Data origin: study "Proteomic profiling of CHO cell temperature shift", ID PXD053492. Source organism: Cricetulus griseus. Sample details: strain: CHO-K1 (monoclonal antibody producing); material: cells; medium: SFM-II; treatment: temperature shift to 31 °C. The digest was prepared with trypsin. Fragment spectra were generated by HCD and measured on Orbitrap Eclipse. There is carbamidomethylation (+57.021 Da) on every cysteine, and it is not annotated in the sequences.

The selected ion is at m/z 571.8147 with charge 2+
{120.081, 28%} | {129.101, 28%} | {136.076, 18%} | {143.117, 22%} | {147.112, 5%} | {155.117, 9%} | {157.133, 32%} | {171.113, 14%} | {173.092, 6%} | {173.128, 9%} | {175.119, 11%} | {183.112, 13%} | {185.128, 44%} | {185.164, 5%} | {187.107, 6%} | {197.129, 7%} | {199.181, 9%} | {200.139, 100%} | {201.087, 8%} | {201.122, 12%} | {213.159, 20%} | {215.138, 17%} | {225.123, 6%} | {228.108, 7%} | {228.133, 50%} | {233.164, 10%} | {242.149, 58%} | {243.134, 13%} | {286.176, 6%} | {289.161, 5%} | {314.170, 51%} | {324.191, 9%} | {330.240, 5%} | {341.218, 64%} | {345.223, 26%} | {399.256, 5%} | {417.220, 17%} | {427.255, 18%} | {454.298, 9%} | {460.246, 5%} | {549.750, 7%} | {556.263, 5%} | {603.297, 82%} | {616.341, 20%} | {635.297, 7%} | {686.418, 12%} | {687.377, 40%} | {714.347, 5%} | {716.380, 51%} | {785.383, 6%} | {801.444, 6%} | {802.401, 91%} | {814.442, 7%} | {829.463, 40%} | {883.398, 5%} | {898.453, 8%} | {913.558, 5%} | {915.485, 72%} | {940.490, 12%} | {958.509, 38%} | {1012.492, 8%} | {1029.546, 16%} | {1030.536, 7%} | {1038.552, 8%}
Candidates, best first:
- LAELIWQNR (confident)
PTMs: none
Calculated mass: 1141.6244 Da
Precursor error: -8.3 ppm
Intensity explained: 32%
Bond coverage: 8 of 8
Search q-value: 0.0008
Order taken from the database: none
Peak annotations: 175.119 (y1) | 289.161 (y2) | 417.220 (y3) | 603.297 (y4) | 716.380 (y5) | 829.463 (y6) | 958.509 (y7) | 1029.546 (y8) | 185.128 (b2) | 314.170 (b3) | 427.255 (b4) | 940.490 (y7-H2O) | 157.133 (a2) | 286.176 (a3) | 399.256 (a4)